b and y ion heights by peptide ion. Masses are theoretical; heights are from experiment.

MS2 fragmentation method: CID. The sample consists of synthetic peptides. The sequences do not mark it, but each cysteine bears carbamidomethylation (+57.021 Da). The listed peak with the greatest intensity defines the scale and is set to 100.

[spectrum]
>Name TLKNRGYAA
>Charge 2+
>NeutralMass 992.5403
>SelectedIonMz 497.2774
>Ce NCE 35
| M/Z | norm. int. (%) | label |
| :--- | :--- | :--- |
| 833.463 | 7 | b7 |
| 779.416 | 50 | y7 |
| 670.399 | 3 | b6 |
| 651.321 | 38 | y6 |
| 613.378 | 4 | b5 |
| 537.278 | 4 | y5 |
| 457.277 | 3 | b4 |
| 452.754 | 33 | b8^2 |
| 446.754 | 11 | y8^2 |
| 417.235 | 20 | b7^2 |
| 390.212 | 100 | y7^2 |
| 381.177 | 12 | y4 |
| 343.234 | 1 | b3 |
| 324.155 | 1 | y3 |
| 215.139 | 15 | b2 |
| 161.092 | 3 | y2 |

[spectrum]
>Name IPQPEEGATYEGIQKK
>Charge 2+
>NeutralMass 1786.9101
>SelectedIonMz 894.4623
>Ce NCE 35
| M/Z | norm. int. (%) | label |
| :--- | :--- | :--- |
| 1641.812 | 3 | b15 |
| 1577.781 | 6 | y14 |
| 1513.717 | 7 | b14 |
| 1449.722 | 79 | y13 |
| 1385.658 | 11 | b13 |
| 1352.669 | 3 | y12 |
| 1272.574 | 8 | b12 |
| 1223.627 | 14 | y11 |
| 1215.553 | 16 | b11 |
| 1094.584 | 28 | y10 |
| 1086.510 | 3 | b10 |
| 1037.563 | 5 | y9 |
| 966.525 | 15 | y8 |
| 923.447 | 3 | b9 |
| 865.478 | 11 | y7 |
| 837.920 | 100 | y15^2 |
| 822.399 | 7 | b8 |
| 821.410 | 4 | b15^2 |
| 789.394 | 15 | y14^2 |
| 751.362 | 2 | b7 |
| 725.365 | 86 | y13^2 |
| 702.414 | 9 | y6 |
| 694.341 | 13 | b6 |
| 676.838 | 2 | y12^2 |
| 612.317 | 5 | y11^2 |
| 573.372 | 24 | y5 |
| 565.298 | 6 | b5 |
| 547.796 | 2 | y10^2 |
| 519.285 | 2 | y9^2 |
| 516.350 | 2 | y4 |
| 403.266 | 5 | y3 |
| 339.203 | 6 | b3 |
| 275.208 | 2 | y2 |

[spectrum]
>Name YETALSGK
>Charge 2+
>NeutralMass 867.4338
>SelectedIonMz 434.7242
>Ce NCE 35
| M/Z | norm. int. (%) | label |
| :--- | :--- | :--- |
| 705.378 | 6 | y7 |
| 578.282 | 3 | b5 |
| 576.335 | 100 | y6 |
| 475.287 | 9 | y5 |
| 465.198 | 1 | b4 |
| 404.250 | 7 | y4 |
| 394.161 | 6 | b3 |
| 293.113 | 55 | b2 |
| 291.166 | 7 | y3 |

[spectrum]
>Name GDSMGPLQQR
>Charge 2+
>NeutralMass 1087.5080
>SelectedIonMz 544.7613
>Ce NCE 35
| M/Z | norm. int. (%) | label |
| :--- | :--- | :--- |
| 916.467 | 1 | y8 |
| 914.404 | 6 | b9 |
| 829.435 | 5 | y7 |
| 786.345 | 16 | b8 |
| 698.394 | 100 | y6 |
| 658.286 | 9 | b7 |
| 641.373 | 55 | y5 |
| 516.251 | 2 | y9^2 |
| 458.737 | 40 | y8^2 |
| 448.150 | 19 | b5 |
| 431.236 | 19 | y3 |
| 415.221 | 21 | y7^2 |
| 391.128 | 12 | b4 |
| 349.701 | 5 | y6^2 |
| 321.190 | 3 | y5^2 |
| 303.178 | 26 | y2 |
| 260.088 | 9 | b3 |
| 175.119 | 3 | y1 |

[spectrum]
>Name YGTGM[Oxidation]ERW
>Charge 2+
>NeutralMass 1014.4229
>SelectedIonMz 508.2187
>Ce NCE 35
| M/Z | norm. int. (%) | label |
| :--- | :--- | :--- |
| 852.367 | 22 | y7 |
| 811.340 | 26 | b7 |
| 795.345 | 30 | y6 |
| 694.298 | 43 | y5 |
| 655.239 | 4 | b6 |
| 637.276 | 26 | y4 |
| 490.241 | 100 | y3 |
| 426.687 | 13 | y7^2 |
| 406.174 | 30 | b7^2 |
| 398.176 | 39 | y6^2 |
| 379.161 | 9 | b4 |
| 361.198 | 17 | y2 |
| 322.140 | 9 | b3 |
| 319.142 | 4 | y4^2 |
| 221.092 | 22 | b2 |
| 205.097 | 17 | y1 |

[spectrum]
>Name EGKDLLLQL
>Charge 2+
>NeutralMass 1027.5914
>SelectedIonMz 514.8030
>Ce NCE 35
| M/Z | norm. int. (%) | label |
| :--- | :--- | :--- |
| 897.504 | 35 | b8 |
| 842.535 | 14 | y7 |
| 769.445 | 93 | b7 |
| 714.440 | 9 | y6 |
| 656.361 | 68 | b6 |
| 599.413 | 3 | y5 |
| 543.277 | 24 | b5 |
| 486.329 | 31 | y4 |
| 450.282 | 35 | y8^2 |
| 449.256 | 100 | b8^2 |
| 430.193 | 3 | b4 |
| 385.226 | 18 | b7^2 |
| 373.245 | 57 | y3 |
| 315.166 | 7 | b3 |
| 260.160 | 40 | y2 |
| 187.071 | 5 | b2 |

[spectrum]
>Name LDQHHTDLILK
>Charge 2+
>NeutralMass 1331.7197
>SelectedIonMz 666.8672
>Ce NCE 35
| M/Z | norm. int. (%) | label |
| :--- | :--- | :--- |
| 1186.621 | 13 | b10 |
| 1104.616 | 2 | y9 |
| 1073.537 | 24 | b9 |
| 976.557 | 12 | y8 |
| 960.453 | 9 | b8 |
| 847.369 | 17 | b7 |
| 839.499 | 34 | y7 |
| 732.342 | 3 | b6 |
| 702.440 | 15 | y6 |
| 631.295 | 10 | b5 |
| 610.325 | 10 | y10^2 |
| 601.392 | 10 | y5 |
| 593.814 | 10 | b10^2 |
| 552.812 | 7 | y9^2 |
| 537.272 | 100 | b9^2 |
| 494.236 | 11 | b4 |
| 488.782 | 8 | y8^2 |
| 486.365 | 21 | y4 |
| 480.730 | 11 | b8^2 |
| 424.188 | 2 | b7^2 |
| 420.253 | 2 | y7^2 |
| 373.281 | 3 | y3 |
| 357.177 | 2 | b3 |
| 260.197 | 7 | y2 |
| 229.118 | 1 | b2 |

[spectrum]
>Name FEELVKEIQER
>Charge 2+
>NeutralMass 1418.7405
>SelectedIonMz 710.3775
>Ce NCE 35
| M/Z | norm. int. (%) | label |
| :--- | :--- | :--- |
| 1245.636 | 7 | b10 |
| 1143.637 | 10 | y9 |
| 1116.594 | 3 | b9 |
| 1014.594 | 14 | y8 |
| 988.535 | 6 | b8 |
| 901.510 | 47 | y7 |
| 875.451 | 11 | b7 |
| 802.442 | 100 | y6 |
| 746.408 | 1 | b6 |
| 674.347 | 62 | y5 |
| 636.843 | 9 | y10^2 |
| 618.313 | 13 | b5 |
| 572.322 | 54 | y9^2 |
| 545.304 | 30 | y4 |
| 519.245 | 23 | b4 |
| 507.801 | 9 | y8^2 |
| 451.259 | 3 | y7^2 |
| 432.220 | 10 | y3 |
| 406.161 | 24 | b3 |
| 401.725 | 5 | y6^2 |
| 304.162 | 3 | y2 |
| 277.118 | 18 | b2 |

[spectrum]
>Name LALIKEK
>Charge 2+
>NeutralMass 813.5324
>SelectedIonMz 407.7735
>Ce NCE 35
| M/Z | norm. int. (%) | label |
| :--- | :--- | :--- |
| 701.456 | 23 | y6 |
| 668.434 | 8 | b6 |
| 630.419 | 100 | y5 |
| 517.334 | 38 | y4 |
| 351.231 | 16 | y6^2 |
| 315.713 | 38 | y5^2 |
| 298.213 | 13 | b3 |
| 276.155 | 6 | y2 |
| 185.128 | 32 | b2 |
| 147.113 | 3 | y1 |

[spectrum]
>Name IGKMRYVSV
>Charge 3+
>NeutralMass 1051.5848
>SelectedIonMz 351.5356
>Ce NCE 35
| M/Z | norm. int. (%) | label |
| :--- | :--- | :--- |
| 470.258 | 40 | y8^2 |
| 468.260 | 100 | b8^2 |
| 467.250 | 2 | y4 |
| 441.747 | 1 | y7^2 |
| 424.744 | 14 | b7^2 |
| 312.179 | 9 | y5^2 |
| 205.118 | 5 | y2 |
| 118.086 | 5 | y1 |

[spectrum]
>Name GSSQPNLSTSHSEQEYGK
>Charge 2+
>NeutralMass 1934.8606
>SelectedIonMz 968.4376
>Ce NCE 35
| M/Z | norm. int. (%) | label |
| :--- | :--- | :--- |
| 1732.741 | 6 | b16 |
| 1576.724 | 32 | y14 |
| 1569.678 | 8 | b15 |
| 1479.671 | 3 | y13 |
| 1440.635 | 5 | b14 |
| 1365.628 | 10 | y12 |
| 1312.576 | 8 | b13 |
| 1252.544 | 35 | y11 |
| 1183.534 | 2 | b12 |
| 1165.512 | 18 | y10 |
| 1096.502 | 10 | b11 |
| 1064.464 | 18 | y9 |
| 977.432 | 10 | y8 |
| 959.443 | 34 | b10 |
| 939.927 | 5 | y17^2 |
| 896.411 | 18 | y16^2 |
| 895.385 | 3 | b17^2 |
| 872.411 | 5 | b9 |
| 866.874 | 5 | b16^2 |
| 852.895 | 5 | y15^2 |
| 840.373 | 26 | y7 |
| 788.866 | 100 | y14^2 |
| 785.342 | 3 | b15^2 |
| 771.363 | 3 | b8 |
| 753.341 | 6 | y6 |
| 684.331 | 16 | b7 |
| 683.318 | 11 | y12^2 |
| 656.792 | 3 | b13^2 |
| 624.299 | 5 | y5 |
| 571.247 | 2 | b6 |
| 532.736 | 3 | y9^2 |
| 496.240 | 3 | y4 |
| 367.198 | 10 | y3 |
| 360.151 | 2 | b4 |